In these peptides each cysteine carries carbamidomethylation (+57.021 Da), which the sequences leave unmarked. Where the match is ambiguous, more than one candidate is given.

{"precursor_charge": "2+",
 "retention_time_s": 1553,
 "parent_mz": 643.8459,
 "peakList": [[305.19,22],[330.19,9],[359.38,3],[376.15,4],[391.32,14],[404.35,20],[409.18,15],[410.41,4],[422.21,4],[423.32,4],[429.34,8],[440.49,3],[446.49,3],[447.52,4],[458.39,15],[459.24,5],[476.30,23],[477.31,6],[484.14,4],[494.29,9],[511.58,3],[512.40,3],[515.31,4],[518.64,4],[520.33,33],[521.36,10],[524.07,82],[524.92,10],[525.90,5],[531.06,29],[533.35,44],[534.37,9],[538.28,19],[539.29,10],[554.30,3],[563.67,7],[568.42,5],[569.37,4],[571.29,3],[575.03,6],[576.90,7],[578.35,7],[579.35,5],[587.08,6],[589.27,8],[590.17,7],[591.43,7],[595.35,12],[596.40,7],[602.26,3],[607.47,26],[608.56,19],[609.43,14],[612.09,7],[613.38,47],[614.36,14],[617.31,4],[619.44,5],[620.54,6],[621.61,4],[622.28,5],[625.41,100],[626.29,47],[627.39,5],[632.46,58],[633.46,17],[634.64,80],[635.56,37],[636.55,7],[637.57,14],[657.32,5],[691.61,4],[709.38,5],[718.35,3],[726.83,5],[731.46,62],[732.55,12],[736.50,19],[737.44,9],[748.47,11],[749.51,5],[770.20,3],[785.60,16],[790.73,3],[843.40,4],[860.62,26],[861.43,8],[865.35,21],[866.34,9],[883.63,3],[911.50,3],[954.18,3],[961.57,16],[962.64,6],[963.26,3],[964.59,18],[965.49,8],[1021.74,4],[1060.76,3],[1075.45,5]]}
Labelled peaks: y3 305.19; y4 404.35; b4-H2O 409.18; y5-H2O 515.31; y10++ 531.06; y5 533.35; y5 iso1 534.37; b5-H2O 538.28; y6 632.46; y6 iso1 633.46; p-H2O++ 634.64; y7 731.46; y7 iso1 732.55; b7-H2O 736.50; b7-H2O iso1 737.44; y8 860.62; y8 iso1 861.43; b8 883.63; y9 961.57; y9 iso1 962.64; b9-H2O 964.59; b9-H2O iso1 965.49
Interpretation: EPVTEVVEVGTK
Assignment confidence: 99%
Other candidates: none in contention
Theoretical neutral mass: 1285.6765 Da
Backbone bonds with an ion: 8 of 11
Precursor neutral mass: 1285.677 Da
Order not shown by the fragments: E1-P2, G10-K12

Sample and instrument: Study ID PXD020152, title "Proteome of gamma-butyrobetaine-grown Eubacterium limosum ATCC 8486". Sample origin: Eubacterium limosum. Conditions of this sample: strain: ATCC 8486; genome: CP019962.1; material: cells; treatment: gamma-butyrobetaine as growth substrate; dose: 50 mM; medium: defined anaerobic low salt medium. The proteins underwent trypsin digestion. The instrument was Orbitrap Fusion. Low-resolution MS/MS; allow 0.5 m/z on fragment masses.